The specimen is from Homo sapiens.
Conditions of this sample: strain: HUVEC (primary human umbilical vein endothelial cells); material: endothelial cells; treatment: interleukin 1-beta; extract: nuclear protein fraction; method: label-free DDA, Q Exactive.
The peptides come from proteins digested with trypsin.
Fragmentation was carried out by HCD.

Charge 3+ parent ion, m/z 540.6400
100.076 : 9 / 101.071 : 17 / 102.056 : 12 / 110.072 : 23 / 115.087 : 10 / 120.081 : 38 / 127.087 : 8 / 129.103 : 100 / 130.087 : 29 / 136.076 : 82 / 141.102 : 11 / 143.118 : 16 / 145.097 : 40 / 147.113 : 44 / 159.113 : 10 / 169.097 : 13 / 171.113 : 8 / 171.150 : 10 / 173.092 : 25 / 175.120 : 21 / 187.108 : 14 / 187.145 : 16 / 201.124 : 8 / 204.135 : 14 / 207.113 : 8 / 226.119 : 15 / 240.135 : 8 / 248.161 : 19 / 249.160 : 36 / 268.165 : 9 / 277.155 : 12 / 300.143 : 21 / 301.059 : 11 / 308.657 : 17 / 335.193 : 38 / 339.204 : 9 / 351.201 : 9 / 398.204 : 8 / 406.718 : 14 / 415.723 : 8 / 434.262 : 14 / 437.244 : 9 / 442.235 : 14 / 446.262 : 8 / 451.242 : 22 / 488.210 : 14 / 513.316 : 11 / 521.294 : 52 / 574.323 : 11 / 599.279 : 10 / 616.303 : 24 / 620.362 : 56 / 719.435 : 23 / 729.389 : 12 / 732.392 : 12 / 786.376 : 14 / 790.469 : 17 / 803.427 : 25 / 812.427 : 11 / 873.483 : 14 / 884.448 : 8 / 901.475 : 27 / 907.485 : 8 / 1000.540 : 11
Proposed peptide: KSREDLTAVVSVSTK
Confidence in the match: 0.99
Precursor mass error: +5.7 ppm
Bonds covered: 10 of 14
Species: Homo sapiens
Precursor neutral mass: 1618.898 Da
Peak annotations:
100.076 : 9 ? / 101.071 : 17 ? / 102.056 : 12 immonium E / 110.072 : 23 ? / 115.087 : 10 ? / 120.081 : 38 ? / 127.087 : 8 ? / 129.103 : 100 y1-H2O+ / 130.087 : 29 y1-NH3+ / 136.076 : 82 ? / 141.102 : 11 ? / 143.118 : 16 internal AV-CO / 145.097 : 40 internal TA-CO / 147.113 : 44 y1+ / 159.113 : 10 internal VS-CO / 169.097 : 13 internal VS-H2O / 171.113 : 8 internal AV / 171.150 : 10 ? / 173.092 : 25 internal TA / 175.120 : 21 ? / 187.108 : 14 internal VS / 187.145 : 16 ? / 201.124 : 8 ? / 204.135 : 14 ? / 207.113 : 8 ? / 226.119 : 15 ? / 240.135 : 8 ? / 248.161 : 19 y2+ / 249.160 : 36 ? / 268.165 : 9 ? / 277.155 : 12 ? / 300.143 : 21 b5-NH3++ / 301.059 : 11 ? / 308.657 : 17 b5++ / 335.193 : 38 y3+ / 339.204 : 9 ? / 351.201 : 9 ? / 398.204 : 8 ? / 406.718 : 14 b7-H2O++ / 415.723 : 8 b7++ / 434.262 : 14 y4+ / 437.244 : 9 ? / 442.235 : 14 b8-H2O++ / 446.262 : 8 y9++ / 451.242 : 22 b8++ / 488.210 : 14 internal SRED / 513.316 : 11 ? / 521.294 : 52 y5+ / 574.323 : 11 ? / 599.279 : 10 b5-NH3+ / 616.303 : 24 b5+ / 620.362 : 56 y6+ / 719.435 : 23 y7+ / 729.389 : 12 b6+ / 732.392 : 12 ? / 786.376 : 14 ? / 790.469 : 17 y8+ / 803.427 : 25 ? / 812.427 : 11 b7-H2O+ / 873.483 : 14 a8+ / 884.448 : 8 b8-NH3+ / 901.475 : 27 b8+ / 907.485 : 8 ? / 1000.540 : 11 b9+